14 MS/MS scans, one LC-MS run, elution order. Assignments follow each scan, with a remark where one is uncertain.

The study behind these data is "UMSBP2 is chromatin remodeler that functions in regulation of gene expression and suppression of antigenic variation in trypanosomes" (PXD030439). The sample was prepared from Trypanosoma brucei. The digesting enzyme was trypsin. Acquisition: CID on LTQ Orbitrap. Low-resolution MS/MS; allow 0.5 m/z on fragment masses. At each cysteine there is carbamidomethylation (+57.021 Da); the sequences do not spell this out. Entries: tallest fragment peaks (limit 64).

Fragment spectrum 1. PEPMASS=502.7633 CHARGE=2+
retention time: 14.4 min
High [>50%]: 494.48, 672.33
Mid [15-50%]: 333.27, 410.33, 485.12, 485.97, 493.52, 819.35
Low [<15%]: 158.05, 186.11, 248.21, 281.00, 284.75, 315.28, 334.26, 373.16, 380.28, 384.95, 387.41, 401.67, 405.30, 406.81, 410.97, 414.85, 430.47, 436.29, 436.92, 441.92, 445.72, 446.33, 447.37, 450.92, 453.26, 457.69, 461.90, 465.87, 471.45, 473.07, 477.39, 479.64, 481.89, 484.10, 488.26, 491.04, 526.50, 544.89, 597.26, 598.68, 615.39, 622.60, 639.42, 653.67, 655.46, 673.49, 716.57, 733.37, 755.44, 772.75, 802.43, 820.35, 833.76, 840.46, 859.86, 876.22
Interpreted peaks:
- y6, 672.33
- y7, 819.35
- precursor-H2O++, 493.52
- y7++, 410.33
- b3, 333.27
- y6 iso1, 673.49
- y7 iso1, 820.35
- y5, 615.39
- y8++, 445.72
- b2, 186.11
- b3-H2O, 315.28
- y5-H2O, 597.26
- a2, 158.05
- b4-NH3, 373.16
- b8-H2O, 840.46
- y7-NH3, 802.43
Match: NAFGPNKEK
How sure: 75%
Measured neutral mass: 1003.512 Da

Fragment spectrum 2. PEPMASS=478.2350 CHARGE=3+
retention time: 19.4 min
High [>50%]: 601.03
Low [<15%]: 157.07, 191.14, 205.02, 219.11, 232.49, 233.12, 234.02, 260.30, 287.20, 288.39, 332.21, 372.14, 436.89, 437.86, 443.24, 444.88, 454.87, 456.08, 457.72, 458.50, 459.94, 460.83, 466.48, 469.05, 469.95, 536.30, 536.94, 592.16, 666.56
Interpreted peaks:
- y10++, 601.03
- y10-H2O++ or y10-NH3++, 592.16
- y9++, 536.30
- a2, 205.02
- y11++, 666.56
- b2, 233.12
- y1-H2O, 157.07
- y6++, 372.14
Match: TMETRAPEDLNR
How sure: 90%
Modified residues: none | Matched intensity: 75% | Measured neutral mass: 1431.683 Da

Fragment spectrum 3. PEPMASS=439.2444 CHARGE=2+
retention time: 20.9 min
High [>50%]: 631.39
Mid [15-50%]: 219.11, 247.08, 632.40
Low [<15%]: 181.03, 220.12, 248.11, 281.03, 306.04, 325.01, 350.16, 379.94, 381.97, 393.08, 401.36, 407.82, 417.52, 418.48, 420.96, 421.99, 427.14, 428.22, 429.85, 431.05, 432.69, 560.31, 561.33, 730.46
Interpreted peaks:
- y6, 631.39
- a2, 219.11
- b2, 247.08
- y6 iso1, 632.40
- y5, 560.31
Match: FVAENGLK
How sure: 90%
Modified residues: none | Matched intensity: 74% | Protein match: aspartyl aminopeptidase (Tb03.3K10.500, Q57V45) | Residues: 78-85 | Measured neutral mass: 876.474 Da

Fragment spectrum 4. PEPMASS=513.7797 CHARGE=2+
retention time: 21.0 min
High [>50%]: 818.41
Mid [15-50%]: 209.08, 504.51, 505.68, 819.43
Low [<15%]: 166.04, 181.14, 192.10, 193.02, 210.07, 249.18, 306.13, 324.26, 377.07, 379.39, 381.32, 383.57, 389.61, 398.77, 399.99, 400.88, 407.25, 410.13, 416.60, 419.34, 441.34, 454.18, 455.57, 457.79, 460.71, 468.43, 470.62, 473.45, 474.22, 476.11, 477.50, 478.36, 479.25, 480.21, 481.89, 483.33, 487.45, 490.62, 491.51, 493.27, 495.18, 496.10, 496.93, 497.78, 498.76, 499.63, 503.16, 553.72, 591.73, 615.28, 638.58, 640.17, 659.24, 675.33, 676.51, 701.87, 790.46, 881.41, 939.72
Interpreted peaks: nothing assigned
Match: unknown
Measured neutral mass: 1025.545 Da

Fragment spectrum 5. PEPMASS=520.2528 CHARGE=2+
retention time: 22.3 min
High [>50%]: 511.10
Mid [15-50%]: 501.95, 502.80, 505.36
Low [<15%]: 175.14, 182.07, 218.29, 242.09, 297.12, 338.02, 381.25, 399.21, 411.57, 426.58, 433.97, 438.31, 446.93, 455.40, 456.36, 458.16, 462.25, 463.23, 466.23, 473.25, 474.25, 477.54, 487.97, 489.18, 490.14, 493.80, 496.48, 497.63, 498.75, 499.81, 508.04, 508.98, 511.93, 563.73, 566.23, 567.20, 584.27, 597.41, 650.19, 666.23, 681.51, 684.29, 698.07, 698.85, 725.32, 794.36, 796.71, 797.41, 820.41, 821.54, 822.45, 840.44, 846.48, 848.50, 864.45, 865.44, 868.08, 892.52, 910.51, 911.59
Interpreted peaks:
- precursor-H2O++, 511.10
- y6, 684.29
- b8-H2O, 840.44
- y7, 797.41
- y8-H2O, 892.52
- y2, 297.12
- y8, 910.51
- b7-H2O, 725.32
- y6-H2O, 666.23
- y8 iso1, 911.59
- y1, 182.07
Match: EILSKGDDY
How sure: 90%
Modified residues: none | Matched intensity: 37% | Protein match: Methionine aminopeptidase 2 (Tb10.70.6620, Q38C98) | Residues: 455-463 | Measured neutral mass: 1038.491 Da

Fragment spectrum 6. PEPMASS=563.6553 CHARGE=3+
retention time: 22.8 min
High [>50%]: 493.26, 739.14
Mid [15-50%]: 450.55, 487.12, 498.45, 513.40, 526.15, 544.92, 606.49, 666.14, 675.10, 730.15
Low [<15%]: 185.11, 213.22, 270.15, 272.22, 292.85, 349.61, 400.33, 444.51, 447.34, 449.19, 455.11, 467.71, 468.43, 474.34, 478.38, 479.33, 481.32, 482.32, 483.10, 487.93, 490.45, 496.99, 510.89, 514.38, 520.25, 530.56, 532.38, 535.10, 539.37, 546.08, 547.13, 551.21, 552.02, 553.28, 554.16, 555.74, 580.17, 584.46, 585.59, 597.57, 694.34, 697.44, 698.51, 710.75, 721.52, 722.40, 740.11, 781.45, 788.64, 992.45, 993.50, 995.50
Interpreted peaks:
- y14++, 739.14
- y14+++, 493.26
- y12++, 675.10
- y9++, 498.45
- y14-H2O++, 730.15
- y15+++, 526.15
- y11++, 606.49
- y4, 513.40
- y12+++, 450.55
- y12-H2O++, 666.14
- y5, 584.46
- b10++, 496.99
- y3, 400.33
- b10, 992.45
- y4 iso1, 514.38
- b7, 694.34
- b5, 478.38
- b11++, 553.28
- y15++, 788.64
- y2, 272.22
- y9, 995.50
- y6, 697.44
- b3, 270.15
- b8, 781.45
- b10 iso1, 993.50
- y5 iso1, 585.59
- b2, 213.22
Match: IVGAHTDSPNLALKPR
How sure: 99%
Modified residues: none | Matched intensity: 69% | Protein match: aspartyl aminopeptidase (Tb03.3K10.500, Q57V45) | Residues: 86-101 | Measured neutral mass: 1687.944 Da

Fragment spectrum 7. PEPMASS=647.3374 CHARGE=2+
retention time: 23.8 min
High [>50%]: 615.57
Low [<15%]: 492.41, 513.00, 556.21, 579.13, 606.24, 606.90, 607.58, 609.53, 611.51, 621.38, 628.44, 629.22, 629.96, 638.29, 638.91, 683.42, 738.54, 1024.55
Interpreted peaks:
- precursor-H2O++, 638.29
- b5, 609.53
Match: RIPLEEM(ox)YAR
How sure: 90%
Modified residues: oxidation on M7 | Matched intensity: 4% | Protein match: Mitochondrial processing peptidase, beta subunit, putative (Tb05.28F8.230, Q57W51) | Residues: 432-441 | Measured neutral mass: 1292.660 Da

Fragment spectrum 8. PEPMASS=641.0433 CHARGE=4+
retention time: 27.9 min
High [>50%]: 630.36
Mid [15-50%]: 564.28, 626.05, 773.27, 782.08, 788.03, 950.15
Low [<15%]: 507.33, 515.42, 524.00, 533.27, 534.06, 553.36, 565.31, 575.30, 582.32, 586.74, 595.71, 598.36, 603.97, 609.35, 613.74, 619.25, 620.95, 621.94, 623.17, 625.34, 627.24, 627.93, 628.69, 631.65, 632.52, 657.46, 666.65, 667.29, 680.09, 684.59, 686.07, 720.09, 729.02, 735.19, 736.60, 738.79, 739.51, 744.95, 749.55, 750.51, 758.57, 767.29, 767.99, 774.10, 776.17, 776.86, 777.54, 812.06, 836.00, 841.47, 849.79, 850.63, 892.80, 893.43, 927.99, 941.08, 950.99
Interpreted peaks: nothing assigned
Match: no reliable match
Measured neutral mass: 2560.144 Da

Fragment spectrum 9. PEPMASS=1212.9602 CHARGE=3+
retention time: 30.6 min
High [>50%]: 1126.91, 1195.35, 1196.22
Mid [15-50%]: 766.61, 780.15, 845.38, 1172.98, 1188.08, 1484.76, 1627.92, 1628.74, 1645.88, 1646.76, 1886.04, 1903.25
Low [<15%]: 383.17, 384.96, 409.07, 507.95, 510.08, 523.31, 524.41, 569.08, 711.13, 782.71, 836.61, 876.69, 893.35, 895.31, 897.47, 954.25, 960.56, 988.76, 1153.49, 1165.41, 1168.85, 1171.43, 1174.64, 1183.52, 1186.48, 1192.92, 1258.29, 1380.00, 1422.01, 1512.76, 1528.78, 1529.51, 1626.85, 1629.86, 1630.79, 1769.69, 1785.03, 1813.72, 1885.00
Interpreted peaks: nothing assigned
Match: no peptide assigned
Measured neutral mass: 3635.859 Da

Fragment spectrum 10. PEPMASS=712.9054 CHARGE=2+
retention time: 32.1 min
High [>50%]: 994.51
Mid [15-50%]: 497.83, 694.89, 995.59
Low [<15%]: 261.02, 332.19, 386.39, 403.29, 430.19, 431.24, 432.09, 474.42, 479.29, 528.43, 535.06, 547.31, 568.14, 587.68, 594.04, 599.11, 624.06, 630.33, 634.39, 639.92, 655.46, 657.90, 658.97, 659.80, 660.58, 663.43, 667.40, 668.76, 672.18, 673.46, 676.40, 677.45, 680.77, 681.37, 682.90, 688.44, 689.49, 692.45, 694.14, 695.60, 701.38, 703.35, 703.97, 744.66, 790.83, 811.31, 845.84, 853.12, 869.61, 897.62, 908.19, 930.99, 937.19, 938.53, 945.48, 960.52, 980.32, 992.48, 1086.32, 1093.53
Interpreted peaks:
- y9, 994.51
- y9++, 497.83
- y9 iso1, 995.59
- a4, 403.29
- b4, 431.24
- y6, 701.38
- b3, 332.19
- b2, 261.02
- precursor-H2O++, 703.97
- y10++, 547.31
- b5, 528.43
- b4 iso1, 432.09
Match: FLAVPPVPPTVCK
How sure: 70%
Measured neutral mass: 1423.796 Da

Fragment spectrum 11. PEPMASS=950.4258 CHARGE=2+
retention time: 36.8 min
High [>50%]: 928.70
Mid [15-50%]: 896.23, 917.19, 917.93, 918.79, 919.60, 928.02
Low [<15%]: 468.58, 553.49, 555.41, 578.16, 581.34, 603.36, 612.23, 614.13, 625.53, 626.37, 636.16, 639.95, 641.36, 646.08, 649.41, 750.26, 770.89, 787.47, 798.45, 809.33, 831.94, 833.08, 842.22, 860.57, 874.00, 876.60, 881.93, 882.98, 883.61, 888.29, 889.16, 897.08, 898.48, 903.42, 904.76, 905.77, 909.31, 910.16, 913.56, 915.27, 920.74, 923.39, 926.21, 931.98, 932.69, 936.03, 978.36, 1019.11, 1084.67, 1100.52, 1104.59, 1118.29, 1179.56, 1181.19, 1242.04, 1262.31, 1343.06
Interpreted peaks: nothing assigned
Match: unknown
Measured neutral mass: 1898.837 Da

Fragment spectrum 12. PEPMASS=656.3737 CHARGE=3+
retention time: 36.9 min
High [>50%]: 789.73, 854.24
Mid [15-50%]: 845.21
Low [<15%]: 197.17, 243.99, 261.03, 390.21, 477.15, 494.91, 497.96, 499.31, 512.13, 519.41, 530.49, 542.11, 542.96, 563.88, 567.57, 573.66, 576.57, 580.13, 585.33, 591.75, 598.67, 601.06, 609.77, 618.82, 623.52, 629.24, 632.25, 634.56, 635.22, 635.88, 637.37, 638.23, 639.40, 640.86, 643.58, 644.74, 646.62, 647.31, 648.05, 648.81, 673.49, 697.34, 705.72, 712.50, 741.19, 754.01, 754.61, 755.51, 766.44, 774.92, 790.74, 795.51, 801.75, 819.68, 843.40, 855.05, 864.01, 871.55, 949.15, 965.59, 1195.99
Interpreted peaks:
- y14++, 789.73
- y15++, 854.24
- y15-H2O++, 845.21
- y10++, 598.67
- y16+++, 618.82
- y11++, 648.05
- y13++, 741.19
- b2, 261.03
- b3, 390.21
- y7, 871.55
Match: LM(ox)EPADVPQVTQLLLKR
How sure: 90%
Modified residues: oxidation on M2 | Matched intensity: 53% | Protein match: Glycylpeptide N-tetradecanoyltransferase (Tb10.61.2550, Q388H8) | Residues: 262-278 | Measured neutral mass: 1966.099 Da

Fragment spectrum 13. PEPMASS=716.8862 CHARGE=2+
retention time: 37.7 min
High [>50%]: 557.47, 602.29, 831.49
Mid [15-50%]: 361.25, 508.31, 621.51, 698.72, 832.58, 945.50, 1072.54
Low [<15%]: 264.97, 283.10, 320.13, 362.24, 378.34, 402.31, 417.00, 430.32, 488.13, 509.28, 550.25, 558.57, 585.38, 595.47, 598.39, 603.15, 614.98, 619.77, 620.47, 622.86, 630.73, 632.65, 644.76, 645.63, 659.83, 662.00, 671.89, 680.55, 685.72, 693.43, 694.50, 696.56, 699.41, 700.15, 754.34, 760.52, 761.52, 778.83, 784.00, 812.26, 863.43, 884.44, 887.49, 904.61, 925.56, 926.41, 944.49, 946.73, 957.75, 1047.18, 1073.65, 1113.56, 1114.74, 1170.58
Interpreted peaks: nothing assigned
Match: no peptide assigned
Measured neutral mass: 1431.758 Da

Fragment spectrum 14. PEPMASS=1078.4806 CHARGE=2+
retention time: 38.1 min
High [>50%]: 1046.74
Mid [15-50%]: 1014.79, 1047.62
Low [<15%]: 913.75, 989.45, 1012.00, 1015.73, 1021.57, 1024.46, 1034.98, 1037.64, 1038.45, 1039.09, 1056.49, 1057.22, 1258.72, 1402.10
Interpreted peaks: nothing assigned
Match: none found
Measured neutral mass: 2154.947 Da